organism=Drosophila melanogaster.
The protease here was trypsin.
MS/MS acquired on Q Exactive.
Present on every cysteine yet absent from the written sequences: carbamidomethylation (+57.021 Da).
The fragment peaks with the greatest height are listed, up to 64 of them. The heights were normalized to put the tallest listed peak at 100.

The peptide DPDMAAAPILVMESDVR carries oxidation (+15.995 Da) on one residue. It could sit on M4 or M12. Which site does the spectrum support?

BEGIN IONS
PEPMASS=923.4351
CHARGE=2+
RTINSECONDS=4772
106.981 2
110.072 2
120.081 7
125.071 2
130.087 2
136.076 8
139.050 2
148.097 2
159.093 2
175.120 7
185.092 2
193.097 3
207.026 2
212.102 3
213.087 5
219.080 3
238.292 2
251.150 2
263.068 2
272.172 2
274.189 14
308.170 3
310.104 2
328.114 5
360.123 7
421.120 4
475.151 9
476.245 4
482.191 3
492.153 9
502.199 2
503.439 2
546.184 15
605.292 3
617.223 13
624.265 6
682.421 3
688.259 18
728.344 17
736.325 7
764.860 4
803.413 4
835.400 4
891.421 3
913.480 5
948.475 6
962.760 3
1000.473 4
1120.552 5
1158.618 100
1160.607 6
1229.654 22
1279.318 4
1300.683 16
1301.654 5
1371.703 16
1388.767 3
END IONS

Localized to M4: DPDM(+15.99)AAAPILVMESDVR. Ion(s) b7 at 688.259, y10 at 1158.618 and y11 at 1229.654: match for M4, no match for M12.

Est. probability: 0.99
Assignments:
1158.618 → y10
1229.654 → y11
688.259 → b7
1300.683 → y12
1371.703 → y13
546.184 → b5
274.189 → y2
617.223 → b6
475.151 → b4
360.123 → int. PDM(+15.99)
175.120 → y1
736.325 → y6
948.475 → y8
624.265 → b7-CH4SO
328.114 → b3
213.087 → b2
835.400 → y7
476.245 → y4
482.191 → b5-CH4SO
605.292 → y5
219.080 → int. M(+15.99)A
185.092 → a2
502.199 → int. PDM(+15.99)AA
263.068 → int. DM(+15.99)
310.104 → b3-H2O